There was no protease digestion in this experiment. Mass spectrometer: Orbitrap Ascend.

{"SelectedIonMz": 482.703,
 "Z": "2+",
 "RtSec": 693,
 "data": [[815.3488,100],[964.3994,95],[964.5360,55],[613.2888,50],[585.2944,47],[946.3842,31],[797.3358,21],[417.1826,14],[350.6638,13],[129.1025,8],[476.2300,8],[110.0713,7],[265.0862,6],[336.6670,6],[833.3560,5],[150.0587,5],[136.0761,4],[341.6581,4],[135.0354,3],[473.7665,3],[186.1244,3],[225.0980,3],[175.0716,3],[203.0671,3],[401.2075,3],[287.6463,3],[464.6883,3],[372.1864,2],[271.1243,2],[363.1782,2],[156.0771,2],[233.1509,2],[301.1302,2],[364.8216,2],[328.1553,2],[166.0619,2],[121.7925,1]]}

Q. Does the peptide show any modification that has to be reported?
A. None.

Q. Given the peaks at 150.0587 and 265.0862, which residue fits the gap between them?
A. The step is 115.0275; aspartate (D) has residue mass 115.0269 and matches it.

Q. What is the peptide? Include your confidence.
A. MRTSHSDM (99%)

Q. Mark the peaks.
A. b7 = 815.3488, precursor = 964.3994, b5 = 613.2888, a5 = 585.2944, b7-H2O = 797.3358, y7++ = 417.1826, b6++ = 350.6638, b4 = 476.2300, immonium H = 110.0713, y2 = 265.0862, y7 = 833.3560, y1 = 150.0587, b6-H2O++ = 341.6581, int. SH = 225.0980, int. SD-CO = 175.0716, int. SD = 203.0671, b2-NH3 = 271.1243

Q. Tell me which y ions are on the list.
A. y1, y2 and y7.

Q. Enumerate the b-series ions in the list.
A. b4, b5, b6 and b7.